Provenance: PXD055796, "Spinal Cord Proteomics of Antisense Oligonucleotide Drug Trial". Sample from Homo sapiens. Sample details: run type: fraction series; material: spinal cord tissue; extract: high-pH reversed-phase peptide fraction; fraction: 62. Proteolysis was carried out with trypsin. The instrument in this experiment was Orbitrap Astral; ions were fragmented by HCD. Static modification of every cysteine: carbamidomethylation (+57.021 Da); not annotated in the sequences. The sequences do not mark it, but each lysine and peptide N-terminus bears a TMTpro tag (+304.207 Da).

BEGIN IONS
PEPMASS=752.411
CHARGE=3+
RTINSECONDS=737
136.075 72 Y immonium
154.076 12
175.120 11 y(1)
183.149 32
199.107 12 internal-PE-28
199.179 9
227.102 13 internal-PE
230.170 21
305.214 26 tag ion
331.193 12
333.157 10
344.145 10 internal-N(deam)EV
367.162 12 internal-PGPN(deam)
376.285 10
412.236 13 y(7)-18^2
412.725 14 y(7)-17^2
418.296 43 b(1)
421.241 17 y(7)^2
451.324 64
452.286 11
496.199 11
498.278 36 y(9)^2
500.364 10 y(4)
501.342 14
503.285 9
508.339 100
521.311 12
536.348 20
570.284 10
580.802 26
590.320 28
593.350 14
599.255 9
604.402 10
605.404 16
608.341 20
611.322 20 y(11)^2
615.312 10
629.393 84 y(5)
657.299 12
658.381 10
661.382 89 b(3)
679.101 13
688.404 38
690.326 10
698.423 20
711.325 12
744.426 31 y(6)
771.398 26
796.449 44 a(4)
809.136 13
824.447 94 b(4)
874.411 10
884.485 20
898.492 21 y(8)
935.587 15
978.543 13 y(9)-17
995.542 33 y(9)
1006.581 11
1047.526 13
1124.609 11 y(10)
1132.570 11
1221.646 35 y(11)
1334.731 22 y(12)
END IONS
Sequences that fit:
* LENYPIPEPGPN(deam)EVLLR (prob. 0.98)
PTMs: deamidation on N12
Chemical formula: C97[13C]7H164N22[15N]2O31
Calculated monoisotopic mass: 2254.2170 Da
Backbone bonds with an ion: 13 of 16
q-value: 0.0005
Taxon: Homo sapiens